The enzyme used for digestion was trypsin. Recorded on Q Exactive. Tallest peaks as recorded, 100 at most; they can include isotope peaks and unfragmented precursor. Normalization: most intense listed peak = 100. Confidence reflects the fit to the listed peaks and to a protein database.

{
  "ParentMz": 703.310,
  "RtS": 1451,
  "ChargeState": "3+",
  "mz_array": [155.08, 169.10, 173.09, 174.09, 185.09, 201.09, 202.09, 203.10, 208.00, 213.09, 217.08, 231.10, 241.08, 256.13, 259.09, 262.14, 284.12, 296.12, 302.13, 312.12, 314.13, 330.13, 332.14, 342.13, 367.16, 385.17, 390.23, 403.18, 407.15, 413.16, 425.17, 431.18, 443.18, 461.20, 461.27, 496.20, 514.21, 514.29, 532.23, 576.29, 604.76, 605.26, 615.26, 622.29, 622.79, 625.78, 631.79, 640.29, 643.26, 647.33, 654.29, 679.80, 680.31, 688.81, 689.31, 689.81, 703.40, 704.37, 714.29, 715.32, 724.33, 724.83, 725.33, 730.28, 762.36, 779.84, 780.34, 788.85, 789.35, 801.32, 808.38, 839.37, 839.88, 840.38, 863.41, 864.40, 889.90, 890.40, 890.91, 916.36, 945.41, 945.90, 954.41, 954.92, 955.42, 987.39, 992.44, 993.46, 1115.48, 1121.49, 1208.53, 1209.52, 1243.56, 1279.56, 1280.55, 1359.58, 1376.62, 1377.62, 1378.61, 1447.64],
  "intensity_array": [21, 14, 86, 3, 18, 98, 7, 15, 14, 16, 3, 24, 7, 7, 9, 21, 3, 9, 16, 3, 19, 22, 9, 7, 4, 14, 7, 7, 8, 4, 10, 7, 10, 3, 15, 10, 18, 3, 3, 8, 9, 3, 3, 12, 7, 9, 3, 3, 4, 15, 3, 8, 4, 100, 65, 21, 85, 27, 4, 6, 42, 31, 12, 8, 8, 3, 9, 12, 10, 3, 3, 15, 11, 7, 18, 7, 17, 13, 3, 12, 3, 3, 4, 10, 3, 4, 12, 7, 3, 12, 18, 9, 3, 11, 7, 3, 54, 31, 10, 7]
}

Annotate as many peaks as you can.
262.14: y2+; 390.23: y3+; 461.27: y4+; 576.29: y5+; 647.33: y6+; 762.36: y7+; 863.41: y8+; 992.44: y9+; 1121.49: y10+; 1208.53: y11+; 604.76: y11++; 1279.56: y12+; 640.29: y12++; 1376.62: y13+; 688.81: y13++; 1447.64: y14+; 724.33: y14++; 788.85: y15++; 839.37: y16++; 889.90: y17++; 954.41: y18++; 201.09: b2+; 330.13: b3+; 431.18: b4+; 532.23: b5+; 1359.58: y13-NH3+; 679.80: y13-H2O++; 715.32: y14-H2O++; 779.84: y15-H2O++; 780.34: y15-NH3++; 945.41: y18-H2O++; 945.90: y18-NH3++; 312.12: b3-H2O+; 413.16: b4-H2O+; 514.21: b5-H2O+; 643.26: b6-H2O+; 714.29: b7-H2O+; 173.09: a2+; 302.13: a3+; 403.18: a4+; 169.10: internal AP; 185.09: internal TT-H2O; 203.10: internal TT; 213.09: internal ET-H2O; 217.08: internal SE; 231.10: internal ET; 241.08: internal EE-H2O; 256.13: internal PAS; 259.09: internal EE; 314.13: internal ETT-H2O; 332.14: internal ETT; 385.17: internal PASE; 615.26: internal PASEET; 174.09: a2+ iso1; 202.09: b2+ iso1; 605.26: y11++ iso1; 680.31: y13-H2O++ iso1; 689.31: y13++ iso1; 689.81: y13++ iso2; 724.83: y14++ iso1; 725.33: y14++ iso2; 789.35: y15++ iso1; 839.88: y16++ iso1; 840.38: y16++ iso2; 890.40: y17++ iso1; 890.91: y17++ iso2; 1377.62: y13+ iso1

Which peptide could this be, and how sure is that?
- AEETTEAPASEETDADAKKD | high

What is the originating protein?
Large ribosomal subunit protein bL17 (rplQ, A0A9R0NRD0), residues 163 to 182.